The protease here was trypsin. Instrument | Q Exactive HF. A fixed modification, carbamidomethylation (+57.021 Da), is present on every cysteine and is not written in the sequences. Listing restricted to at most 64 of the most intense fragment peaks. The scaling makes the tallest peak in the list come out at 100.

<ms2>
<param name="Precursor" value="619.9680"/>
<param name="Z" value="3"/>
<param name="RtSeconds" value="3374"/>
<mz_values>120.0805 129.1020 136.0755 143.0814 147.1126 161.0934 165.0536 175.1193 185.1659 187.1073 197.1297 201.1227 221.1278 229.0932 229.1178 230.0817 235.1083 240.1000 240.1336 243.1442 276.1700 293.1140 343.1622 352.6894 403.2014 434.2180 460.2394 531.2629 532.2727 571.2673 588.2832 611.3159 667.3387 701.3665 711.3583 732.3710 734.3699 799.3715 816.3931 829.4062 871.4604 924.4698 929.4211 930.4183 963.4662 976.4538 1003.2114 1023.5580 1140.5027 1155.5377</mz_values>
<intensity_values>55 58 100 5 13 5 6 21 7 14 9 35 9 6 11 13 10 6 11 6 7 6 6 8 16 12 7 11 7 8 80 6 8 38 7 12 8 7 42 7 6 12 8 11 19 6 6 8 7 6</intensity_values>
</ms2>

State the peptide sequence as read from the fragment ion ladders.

With a charge of 3+, the precursor at m/z 619.9680 amounts to 1856.882 Da as a neutral molecule.

y ladder, read from the C-terminal end, beginning with water plus a proton (19.018):
y1 175.1193: +156.1015 = R
y3 403.2014: +228.0821 = a gap, perhaps M + P, or N + N
y4 531.2629: +128.0615 = Q
y5 588.2832: +57.0203 = G
y6 701.3665: +113.0833 = L/I
y7 816.3931: +115.0266 = D
y8 963.4662: +147.0731 = F
What remains between the final y ion and the whole peptide (MH+)? 894.42 = an open gap

b ions read from the N-terminal end; the starting point is a proton (1.007):
b2 229.1178: +228.1105 = a gap, perhaps D + L/I, or E + V, or M + P
b3 343.1622: +114.0444 = N
b(n) 732.3710: +389.2088 = an open gap

Across the two ladders, b 732.3710 to the complement of y 963.4662: 163.06 = Y

These steps get as far as <228.1105>N<389.2088>YFDLGQ<228.0821>R, leaving the gaps open. Each L may be isoleucine.

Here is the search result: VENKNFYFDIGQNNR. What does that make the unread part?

228.1105: VE, 228.111 by calculation
389.2088: KNF, 389.206 by calculation
228.0821: NN, 228.086 by calculation
Peptide mass: 1856.881 Da (calculated).

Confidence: 99%
Assigned peaks: 120.0805 = imm. F; 136.0755 = imm. Y; 175.1193 = y1; 201.1227 = a2; 229.0932 = internal NN; 229.1178 = b2; 243.1442 = internal NK; 343.1622 = b3; 403.2014 = y3; 531.2629 = y4; 571.2673 = y5-NH3; 588.2832 = y5; 701.3665 = y6; 732.3710 = b6; 799.3715 = y7-NH3; 816.3931 = y7; 963.4662 = y8; 1140.5027 = b9-NH3